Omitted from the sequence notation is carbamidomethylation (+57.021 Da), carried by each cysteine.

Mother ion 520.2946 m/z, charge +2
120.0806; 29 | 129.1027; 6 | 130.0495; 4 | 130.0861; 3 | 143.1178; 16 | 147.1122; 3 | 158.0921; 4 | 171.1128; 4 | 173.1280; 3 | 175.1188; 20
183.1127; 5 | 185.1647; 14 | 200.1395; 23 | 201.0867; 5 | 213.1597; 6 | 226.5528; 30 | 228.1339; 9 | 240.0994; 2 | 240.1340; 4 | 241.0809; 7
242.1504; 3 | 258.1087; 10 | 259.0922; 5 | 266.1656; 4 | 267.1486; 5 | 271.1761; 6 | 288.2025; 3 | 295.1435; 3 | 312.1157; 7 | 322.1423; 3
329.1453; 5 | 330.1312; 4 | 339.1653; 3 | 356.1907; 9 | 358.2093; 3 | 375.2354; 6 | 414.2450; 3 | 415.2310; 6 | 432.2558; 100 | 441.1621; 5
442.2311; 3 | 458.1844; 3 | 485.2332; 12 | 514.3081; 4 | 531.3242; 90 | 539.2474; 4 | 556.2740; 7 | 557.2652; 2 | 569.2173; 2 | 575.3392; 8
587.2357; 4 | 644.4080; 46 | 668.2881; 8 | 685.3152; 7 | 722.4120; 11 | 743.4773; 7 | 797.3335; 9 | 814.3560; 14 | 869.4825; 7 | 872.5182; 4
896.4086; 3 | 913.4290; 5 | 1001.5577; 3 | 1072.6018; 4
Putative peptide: GLFFIDSIK (prob. 0.90)
Elemental formula: C51H78N10O13 | Calculated mass: 1038.5750 Da | Bond coverage: 4 of 8 | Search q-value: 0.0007 | Neutral mass: 1038.575 Da
Identified fragments: immonium F = 120.0806; y1-H2O = 129.1027; y1-NH3 = 130.0861; a2 = 143.1178; y1 = 147.1122; b2 = 171.1128; y5 = 575.3392; y6 = 722.4120; y7 = 869.4825
Likely co-fragmented peptide: NLQEAEEVLVGSLR/3 at m/z 519.61, with y1 = 175.1188; b2 = 228.1339; y2 = 288.2025; b3 = 356.1907; y3 = 375.2354; y4 = 432.2558; b4 = 485.2332; y5 = 531.3242; b5 = 556.2740; y6 = 644.4080; b6 = 685.3152; y7 = 743.4773; b7 = 814.3560; y8 = 872.5182; b8 = 913.4290; y9 = 1001.5577; y10 = 1072.6018

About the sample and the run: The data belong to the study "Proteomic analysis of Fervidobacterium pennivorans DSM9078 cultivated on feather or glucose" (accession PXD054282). Sample species: Fervidobacterium pennivorans DSM 9078. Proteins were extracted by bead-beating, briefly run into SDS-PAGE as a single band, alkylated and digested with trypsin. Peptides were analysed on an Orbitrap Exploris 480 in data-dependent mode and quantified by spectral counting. Experimental condition: strain: DSM 9078; genome: CP003260. Cleavage enzyme: trypsin. Data acquired on Orbitrap Exploris 480.